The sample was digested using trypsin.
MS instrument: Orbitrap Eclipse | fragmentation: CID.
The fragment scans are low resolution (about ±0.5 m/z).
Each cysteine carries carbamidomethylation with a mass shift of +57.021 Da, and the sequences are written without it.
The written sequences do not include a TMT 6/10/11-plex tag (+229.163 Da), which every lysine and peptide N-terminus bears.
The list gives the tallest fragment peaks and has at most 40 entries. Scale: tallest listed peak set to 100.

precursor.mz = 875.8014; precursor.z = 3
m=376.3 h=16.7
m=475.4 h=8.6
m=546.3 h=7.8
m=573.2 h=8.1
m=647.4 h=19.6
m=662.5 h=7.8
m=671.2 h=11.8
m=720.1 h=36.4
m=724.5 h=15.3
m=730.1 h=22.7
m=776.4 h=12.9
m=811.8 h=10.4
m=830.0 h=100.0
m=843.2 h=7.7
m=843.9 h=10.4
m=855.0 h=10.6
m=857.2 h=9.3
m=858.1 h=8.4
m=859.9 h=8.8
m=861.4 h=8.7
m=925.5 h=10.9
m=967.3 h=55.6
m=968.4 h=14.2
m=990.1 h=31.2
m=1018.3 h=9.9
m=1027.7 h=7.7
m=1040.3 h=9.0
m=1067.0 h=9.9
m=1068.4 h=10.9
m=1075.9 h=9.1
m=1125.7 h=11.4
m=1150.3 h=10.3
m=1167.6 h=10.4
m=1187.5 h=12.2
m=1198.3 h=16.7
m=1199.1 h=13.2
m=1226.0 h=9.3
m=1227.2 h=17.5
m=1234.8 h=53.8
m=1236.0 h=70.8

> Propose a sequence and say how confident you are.
PYTNFDAERDALNIETAVK - 0.99

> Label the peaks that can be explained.
376.3 y1, 475.4 y2, 546.3 y3, 573.2 b3-H2O, 647.4 y4, 662.5 b9 2+, 720.1 b10 2+, 730.1 y11 2+, 776.4 y5, 811.8 b12 2+, 830.0 y13 2+, 859.9 b13-H2O 2+, 925.5 b14 2+, 967.3 b6, 968.4 b6 iso1, 990.1 b15 2+, 1018.3 y16 2+, 1040.3 b16 2+, 1067.0 b17-H2O 2+, 1068.4 y17 2+, 1075.9 b17 2+, 1125.7 b18 2+, 1150.3 y18 2+, 1167.6 b8, 1187.5 y9

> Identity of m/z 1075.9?
For m/z 1075.9, the assignment is b17 2+: the first 17 residues (PYTNFDAERDALNIETA), charge 2+.

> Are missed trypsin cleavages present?
The chain stayed uncut after R9, which makes 1.

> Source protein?
Annexin A2 (Anxa2, P07356), residues 29 to 47.

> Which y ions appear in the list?
y1, y2, y3, y4, y5, y9, y11, y13, y16, y17 and y18.